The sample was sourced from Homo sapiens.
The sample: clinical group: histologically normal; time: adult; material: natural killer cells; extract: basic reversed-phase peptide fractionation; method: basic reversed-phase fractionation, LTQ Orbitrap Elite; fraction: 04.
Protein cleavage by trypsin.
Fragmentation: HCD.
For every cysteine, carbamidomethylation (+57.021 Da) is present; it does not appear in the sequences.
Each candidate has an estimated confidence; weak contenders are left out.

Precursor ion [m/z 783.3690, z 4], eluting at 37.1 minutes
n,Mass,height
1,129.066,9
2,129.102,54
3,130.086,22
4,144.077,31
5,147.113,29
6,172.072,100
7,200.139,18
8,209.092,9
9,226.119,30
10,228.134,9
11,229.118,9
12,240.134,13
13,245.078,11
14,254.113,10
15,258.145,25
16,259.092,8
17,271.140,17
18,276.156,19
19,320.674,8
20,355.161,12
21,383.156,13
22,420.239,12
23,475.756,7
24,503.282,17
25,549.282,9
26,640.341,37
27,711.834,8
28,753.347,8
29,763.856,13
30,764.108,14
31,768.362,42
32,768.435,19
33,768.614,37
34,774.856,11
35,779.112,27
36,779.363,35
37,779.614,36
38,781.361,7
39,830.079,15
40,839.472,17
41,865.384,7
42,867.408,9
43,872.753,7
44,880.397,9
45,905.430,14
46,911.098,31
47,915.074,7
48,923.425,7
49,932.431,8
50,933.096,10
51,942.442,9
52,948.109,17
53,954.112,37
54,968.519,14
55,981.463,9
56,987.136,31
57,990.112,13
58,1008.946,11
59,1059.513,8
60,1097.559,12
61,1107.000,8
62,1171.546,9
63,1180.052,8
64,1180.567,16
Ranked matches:
  (carb)-QVEDEKNSFREQLEEEEEAKHNLEK [99%]
Formula: C130H204N38O52; Monoisotopic mass: 3129.4487 Da; Precursor error: -0.6 ppm; Share of listed intensity explained: 67%; Protein's organism: Homo sapiens; Precursor neutral mass: 3129.447 Da
What each peak is: 172.072 b1 | 129.102 y1-18 | 640.341 y5 | 954.112 y23(3+) | 779.614 p-17(4+) 13C2 | 779.363 p-17(4+) 13C | 911.098 y22(3+) | 144.077 a1 | 987.136 y24(3+) | 147.113 y1 | 779.112 p-17(4+) | 258.145 y2-18 | 130.086 y1-17 | 768.435 y6 | 276.156 y2 | 200.139 internal AK | 271.140 b2 | 839.472 y7 | 503.282 y4 | 968.519 y8 | 383.156 b3-17 | 420.239 y7(2+) | 1097.559 y9 | 245.078 internal ED | 1008.946 b16-17(2+) | 254.113 b2-17 | 228.134 internal NL | 549.282 y9(2+) | 229.118 internal VE | 1171.546 y19-17(2+) | 1180.052 y19(2+) | 259.092 internal EE | 320.674 y5(2+) | 872.753 y21(3+) | 475.756 y8-18(2+)